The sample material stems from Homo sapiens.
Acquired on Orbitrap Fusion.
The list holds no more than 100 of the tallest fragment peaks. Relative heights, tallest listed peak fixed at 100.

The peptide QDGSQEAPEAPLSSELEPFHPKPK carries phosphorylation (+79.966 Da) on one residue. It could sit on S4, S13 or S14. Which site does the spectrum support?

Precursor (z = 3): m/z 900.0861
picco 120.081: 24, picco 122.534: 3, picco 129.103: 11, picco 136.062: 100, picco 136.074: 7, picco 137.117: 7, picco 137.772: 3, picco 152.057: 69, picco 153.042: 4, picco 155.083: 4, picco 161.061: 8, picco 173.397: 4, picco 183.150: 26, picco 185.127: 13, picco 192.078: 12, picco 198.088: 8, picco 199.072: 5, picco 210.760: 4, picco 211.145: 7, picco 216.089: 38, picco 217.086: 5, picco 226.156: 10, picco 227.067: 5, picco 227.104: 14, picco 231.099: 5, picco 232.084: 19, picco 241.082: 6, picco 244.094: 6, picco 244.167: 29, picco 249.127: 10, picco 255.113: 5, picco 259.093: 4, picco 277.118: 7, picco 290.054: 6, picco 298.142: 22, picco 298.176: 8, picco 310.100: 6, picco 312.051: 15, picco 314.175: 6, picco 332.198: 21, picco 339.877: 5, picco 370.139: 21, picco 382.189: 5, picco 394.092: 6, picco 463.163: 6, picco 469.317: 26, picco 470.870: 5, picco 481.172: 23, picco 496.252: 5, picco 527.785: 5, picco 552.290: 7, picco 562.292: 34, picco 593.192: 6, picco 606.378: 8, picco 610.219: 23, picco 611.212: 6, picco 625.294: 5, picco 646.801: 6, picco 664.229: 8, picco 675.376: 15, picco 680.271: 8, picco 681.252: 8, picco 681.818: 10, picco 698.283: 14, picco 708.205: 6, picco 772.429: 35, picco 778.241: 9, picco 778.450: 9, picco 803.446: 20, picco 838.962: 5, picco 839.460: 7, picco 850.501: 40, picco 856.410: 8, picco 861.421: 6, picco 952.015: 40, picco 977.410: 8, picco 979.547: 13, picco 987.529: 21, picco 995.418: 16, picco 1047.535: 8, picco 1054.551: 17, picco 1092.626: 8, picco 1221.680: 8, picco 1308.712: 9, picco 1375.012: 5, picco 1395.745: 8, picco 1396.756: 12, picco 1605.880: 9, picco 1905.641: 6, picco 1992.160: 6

Modification at S4 explains y14^2+ at 803.446, y17^2+ at 952.015 and y18^2+ at 987.529; modification at S13 does not. Placement on S4 fits y14^2+ at 803.446, y17^2+ at 952.015 and y18^2+ at 987.529; placement on S14 does not. The position is S4, as in QDGS[Phospho]QEAPEAPLSSELEPFHPKPK.

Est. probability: 99%
Fragment annotation: 952.015 = y17^2+ | 850.501 = y7 | 244.167 = y2 | 469.317 = y4 | 120.081 = imm(F) | 298.142 = internal EAP | 370.139 = b4-H3PO4 | 987.529 = y18^2+ | 803.446 = y14^2+ | 995.418 = b10-H3PO4 | 698.283 = b7-H3PO4 | 979.547 = y8 | 1396.756 = y12 13C | 129.103 = y1-H2O | 226.156 = y2-H2O | 778.241 = b7-H2O | 1605.880 = y14 | 1308.712 = y11 | 1395.745 = y12 | 1092.626 = y9 | 298.176 = internal PLS | 606.378 = y5 | 1221.680 = y10 | 839.460 = y15^2+ 13C | 708.205 = b6-NH3 | 244.094 = b2 | 838.962 = y15^2+ | 227.067 = b2-NH3 | 382.189 = internal PFH